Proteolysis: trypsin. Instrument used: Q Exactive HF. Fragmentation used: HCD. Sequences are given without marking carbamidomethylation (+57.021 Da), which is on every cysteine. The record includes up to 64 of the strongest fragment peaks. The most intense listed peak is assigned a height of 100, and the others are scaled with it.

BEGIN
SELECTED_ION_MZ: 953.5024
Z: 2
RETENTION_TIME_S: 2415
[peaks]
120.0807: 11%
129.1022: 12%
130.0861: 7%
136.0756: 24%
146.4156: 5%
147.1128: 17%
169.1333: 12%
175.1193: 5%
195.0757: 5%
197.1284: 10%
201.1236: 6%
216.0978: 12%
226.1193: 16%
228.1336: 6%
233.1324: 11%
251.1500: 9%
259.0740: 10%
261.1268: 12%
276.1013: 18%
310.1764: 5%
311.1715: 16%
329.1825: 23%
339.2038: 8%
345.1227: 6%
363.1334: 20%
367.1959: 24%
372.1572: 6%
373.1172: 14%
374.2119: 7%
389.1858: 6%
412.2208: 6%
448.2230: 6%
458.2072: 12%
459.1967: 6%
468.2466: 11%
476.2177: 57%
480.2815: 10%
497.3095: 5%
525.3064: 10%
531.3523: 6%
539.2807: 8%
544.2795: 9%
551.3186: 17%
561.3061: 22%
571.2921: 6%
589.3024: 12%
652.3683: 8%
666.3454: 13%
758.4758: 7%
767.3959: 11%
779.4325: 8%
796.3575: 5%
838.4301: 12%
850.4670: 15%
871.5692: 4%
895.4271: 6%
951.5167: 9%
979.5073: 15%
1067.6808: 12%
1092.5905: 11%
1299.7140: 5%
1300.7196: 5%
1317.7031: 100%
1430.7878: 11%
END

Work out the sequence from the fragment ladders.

Converting the precursor at m/z 953.5024 (2+) to neutral mass gives 1904.990 Da.

From a start of water plus a proton (19.018), the y ions read from the C-terminal end:
y1 147.1128: +128.0950 = K
y2 310.1764: +163.0636 = Y
y3 367.1959: +57.0195 = G
y4 480.2815: +113.0856 = L/I
y5 551.3186: +71.0371 = A
y6 666.3454: +115.0268 = D
y7 779.4325: +113.0871 = L/I
y8 850.4670: +71.0345 = A
y9 979.5073: +129.0403 = E
y10 1092.5905: +113.0832 = L/I
y12 1317.7031: +225.1126 = perhaps P + Q (order unknown)
y13 1430.7878: +113.0847 = L/I
From the last y ion to the whole peptide (MH+): 475.21 = a gap, left open

From the N-terminus, the b series, with one proton (1.007) as its origin:
b2 201.1236: +200.1163 = perhaps L/I + S, or T + V (order unknown)
b3 329.1825: +128.0589 = Q
b4 476.2177: +147.0352 = M(+15.99)
b5 589.3024: +113.0847 = L/I

Reading, N- to C-terminus: {200.1163}QM[+15.9949]L{225.1126}LEALDALGYK (unresolved stretches are given as masses). Mass does not tell L from I, so L stands for either.

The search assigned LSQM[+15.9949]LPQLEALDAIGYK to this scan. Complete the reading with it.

200.1163 = LS (calculated 200.116)
225.1126 = PQ (calculated 225.111)
The peptide's calculated mass is 1904.992 Da.

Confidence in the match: very high
Identified fragments:
147.11: y1
310.18: y2
367.20: y3
480.28: y4
551.32: y5
666.35: y6
779.43: y7
850.47: y8
979.51: y9
1092.59: y10
1317.70: y12
1430.79: y13
201.12: b2
329.18: b3
476.22: b4
589.30: b5
129.10: y1-H2O
130.09: y1-NH3
311.17: b3-H2O
412.22: b4-CH4SO
458.21: b4-H2O
525.31: b5-CH4SO
571.29: b5-H2O
448.22: a4
561.31: a5
216.10: int(SQ)
226.12: int(PQ)
233.13: int(M[+15.9949]L-CO)
261.13: int(M[+15.9949]L)
276.10: int(QM[+15.9949])
339.20: int(LPQ)
345.12: int(SQM[+15.9949]-H2O)
363.13: int(SQM[+15.9949])
389.19: int(QM[+15.9949]L)
468.25: int(PQLE)
539.28: int(PQLEA)
652.37: int(PQLEAL)
136.08: immonium Y